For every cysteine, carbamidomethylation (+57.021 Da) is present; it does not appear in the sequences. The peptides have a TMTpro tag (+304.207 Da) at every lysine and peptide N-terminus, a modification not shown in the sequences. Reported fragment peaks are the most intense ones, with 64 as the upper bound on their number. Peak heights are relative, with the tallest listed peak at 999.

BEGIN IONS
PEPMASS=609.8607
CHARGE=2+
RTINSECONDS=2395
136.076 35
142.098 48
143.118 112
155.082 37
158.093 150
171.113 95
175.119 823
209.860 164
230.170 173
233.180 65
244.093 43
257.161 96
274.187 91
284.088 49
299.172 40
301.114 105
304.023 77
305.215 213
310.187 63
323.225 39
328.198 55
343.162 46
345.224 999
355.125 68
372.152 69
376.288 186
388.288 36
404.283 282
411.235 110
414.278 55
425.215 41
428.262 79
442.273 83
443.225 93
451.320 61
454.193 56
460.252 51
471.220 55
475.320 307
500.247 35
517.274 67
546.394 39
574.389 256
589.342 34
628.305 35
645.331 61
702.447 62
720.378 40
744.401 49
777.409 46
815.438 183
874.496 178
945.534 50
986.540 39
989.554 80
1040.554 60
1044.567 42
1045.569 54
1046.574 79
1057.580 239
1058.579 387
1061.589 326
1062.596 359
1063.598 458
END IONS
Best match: VAVQGDAVR (0.99)
Modifications: only the fixed ones | Molecular formula: C46[13C]7H92N14[15N]2O16 | Error: +1.3 ppm | Matched intensity: 57% | Bond coverage: 8 of 8 | Residues whose order the peaks leave open: none
Ion assignments: 175.119 [y1]; 274.187 [y2]; 345.224 [y3]; 460.252 [y4]; 517.274 [y5]; 645.331 [y6]; 744.401 [y7]; 815.438 [y8]; 404.283 [b1]; 475.320 [b2]; 574.389 [b3]; 702.447 [b4]; 874.496 [b6]; 945.534 [b7]; 158.093 [y1-NH3]; 257.161 [y2-NH3]; 328.198 [y3-NH3]; 443.225 [y4-NH3]; 500.247 [y5-NH3]; 628.305 [y6-NH3]; 376.288 [a1]; 546.394 [a3]; 143.118 [int. AV-CO]; 171.113 [int. AV]; 244.093 [int. GDA]; 299.172 [int. AVQ]; 301.114 [int. QGD]; 343.162 [int. GDAV]; 372.152 [int. QGDA]; 305.215 [tag ion]

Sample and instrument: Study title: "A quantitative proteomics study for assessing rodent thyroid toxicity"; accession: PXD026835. Species of origin: Rattus norvegicus. The protease used was trypsin. Tandem mass spectra were obtained on Q Exactive HF by means of HCD fragmentation.